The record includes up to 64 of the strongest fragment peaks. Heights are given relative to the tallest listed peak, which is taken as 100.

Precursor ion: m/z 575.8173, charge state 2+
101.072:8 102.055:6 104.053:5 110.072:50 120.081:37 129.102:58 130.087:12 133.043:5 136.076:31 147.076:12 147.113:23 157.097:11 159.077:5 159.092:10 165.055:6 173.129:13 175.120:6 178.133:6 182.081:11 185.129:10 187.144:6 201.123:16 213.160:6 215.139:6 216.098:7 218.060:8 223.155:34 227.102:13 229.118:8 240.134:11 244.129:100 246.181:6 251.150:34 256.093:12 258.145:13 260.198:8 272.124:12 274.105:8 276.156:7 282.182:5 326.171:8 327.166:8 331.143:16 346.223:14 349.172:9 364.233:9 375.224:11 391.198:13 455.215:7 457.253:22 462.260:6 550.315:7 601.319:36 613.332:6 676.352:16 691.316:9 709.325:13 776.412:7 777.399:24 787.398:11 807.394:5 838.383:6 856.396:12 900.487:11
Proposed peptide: HLLWPEVEK
Estimated confidence: 99%
Theoretical neutral mass: 1149.6182 Da
Precursor error: +1.6 ppm
Bonds covered: 6 of 8
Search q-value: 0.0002
Protein match: Elongator complex protein 2 (ELP2, P42935)
Position in protein: 545-553
Observed mass: 1149.620 Da
Residues whose order the peaks leave open: H1-L2, P5-E6
Peaks accounted for: 147.113 = y1 +K | 276.156 = y2 +E | 375.224 = y3 +V | 601.319 = y5 +PE | 787.398 = y6 +W | 900.487 = y7 +L | 251.150 = b2 +HL | 364.233 = b3 +L | 550.315 = b4 +W | 776.412 = b6 +PE | 129.102 = y1-H2O | 130.087 = y1-NH3 | 258.145 = y2-H2O | 346.223 = b3-H2O | 223.155 = a2 | 326.171 = int PEV | 455.215 = int PEVE | 102.055 = E immonium | 110.072 = H immonium | 159.092 = W immonium

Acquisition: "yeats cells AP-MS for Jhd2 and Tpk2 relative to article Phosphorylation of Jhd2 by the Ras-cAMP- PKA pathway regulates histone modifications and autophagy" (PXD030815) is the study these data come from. Biological source: Saccharomyces cerevisiae. The sample: material: affinity-purified protein complexes from cell lysate; medium: YPD rich medium; time: grown to OD600 1.0; extract: anti-FLAG or IgG bead affinity purification, on-bead trypsin digest. Peptides were produced with trypsin as the protease. Spectra from Q Exactive HF, fragmentation method HCD.